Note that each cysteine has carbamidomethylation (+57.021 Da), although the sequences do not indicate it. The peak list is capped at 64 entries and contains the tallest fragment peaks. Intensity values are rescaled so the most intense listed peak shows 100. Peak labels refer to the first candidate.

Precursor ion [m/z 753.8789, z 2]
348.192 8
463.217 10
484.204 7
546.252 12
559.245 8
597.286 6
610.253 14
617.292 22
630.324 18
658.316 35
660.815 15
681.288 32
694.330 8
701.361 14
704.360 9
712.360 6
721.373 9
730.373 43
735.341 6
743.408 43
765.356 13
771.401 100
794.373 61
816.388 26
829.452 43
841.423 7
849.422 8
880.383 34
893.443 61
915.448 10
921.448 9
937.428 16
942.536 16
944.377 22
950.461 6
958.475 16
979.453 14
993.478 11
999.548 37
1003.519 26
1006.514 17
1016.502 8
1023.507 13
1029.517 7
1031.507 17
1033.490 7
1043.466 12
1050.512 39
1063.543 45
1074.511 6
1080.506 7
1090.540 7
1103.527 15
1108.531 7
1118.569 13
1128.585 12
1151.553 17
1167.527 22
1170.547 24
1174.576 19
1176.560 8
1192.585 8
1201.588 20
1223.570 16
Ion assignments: 348.192 is y4+, 463.217 is y5+ +D, 610.253 is y6+ +M[Oxidation], 681.288 is y7+ +A, 794.373 is y8+ +L, 893.443 is y9+ +V, 1006.514 is y10+ +L, 1063.543 is y11+ +G, 1192.585 is y12+ +E, 546.252 is y6-CH4SO+, 617.292 is y7-CH4SO+, 730.373 is y8-CH4SO+, 999.548 is y11-CH4SO+, 1128.585 is y12-CH4SO+, 1174.576 is y12-H2O+, 484.204 is b5-NH3+, 597.286 is b6-NH3+
Candidates: {"LSNEGLVLAM[Oxidation]DGSGK": 0.99}
PTMs: oxidation on M10 | Molecular formula: C62H107N17O24S | Theoretical neutral mass: 1505.7396 Da | Backbone bonds with an ion: 9 of 14 | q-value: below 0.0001 | Protein match: Rhoptry kinase family protein ROP11 (Incomplete catalytic triad) (BN1205_068600, B9Q8A9) | Residues: 299-313 | Species: Toxoplasma gondii | Observed mass: 1505.743 Da
Apparently also in the isolation window: RDETGVLPYSTVDAM[Oxidation]M[Oxidation]TTSR (3+), giving 559.245 is b5+, 658.316 is b6+, 771.401 is b7+, 944.377 is y8+

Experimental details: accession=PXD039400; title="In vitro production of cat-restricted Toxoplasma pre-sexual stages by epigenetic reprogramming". Organisms in this study: Homo sapiens and Toxoplasma gondii RH. Proteolysis was carried out with trypsin. The peptides were measured on Q Exactive HF.